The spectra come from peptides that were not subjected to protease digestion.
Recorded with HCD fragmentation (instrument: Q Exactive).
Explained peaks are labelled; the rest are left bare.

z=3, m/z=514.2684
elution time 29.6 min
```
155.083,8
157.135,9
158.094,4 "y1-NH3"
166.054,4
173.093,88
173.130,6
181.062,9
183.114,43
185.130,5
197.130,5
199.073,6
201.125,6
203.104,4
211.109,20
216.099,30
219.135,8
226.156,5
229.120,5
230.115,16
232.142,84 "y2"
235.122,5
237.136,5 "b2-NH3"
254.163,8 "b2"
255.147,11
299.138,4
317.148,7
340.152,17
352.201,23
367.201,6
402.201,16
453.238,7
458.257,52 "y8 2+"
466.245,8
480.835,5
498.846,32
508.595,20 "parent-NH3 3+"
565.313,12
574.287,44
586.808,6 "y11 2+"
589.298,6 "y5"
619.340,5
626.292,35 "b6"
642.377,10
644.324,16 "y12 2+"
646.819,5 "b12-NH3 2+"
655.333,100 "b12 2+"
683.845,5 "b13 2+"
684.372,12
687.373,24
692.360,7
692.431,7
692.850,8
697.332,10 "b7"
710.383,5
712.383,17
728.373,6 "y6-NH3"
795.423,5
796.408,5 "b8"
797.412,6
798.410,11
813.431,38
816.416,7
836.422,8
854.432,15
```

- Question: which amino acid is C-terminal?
  Arginine, symbol R.

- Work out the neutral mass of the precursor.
  1539.783 Da, which is the difference m/z − 1.00728 multiplied by 3.

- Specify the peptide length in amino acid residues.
  14 residues long.

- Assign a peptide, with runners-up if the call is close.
  PRDAADAVRELDGR (99%)

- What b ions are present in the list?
  b2, b6, b7, b8, b12 and b13.

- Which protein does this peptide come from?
  Serine/arginine-rich splicing factor 3 (SRSF3, P84103), residues 56 to 69.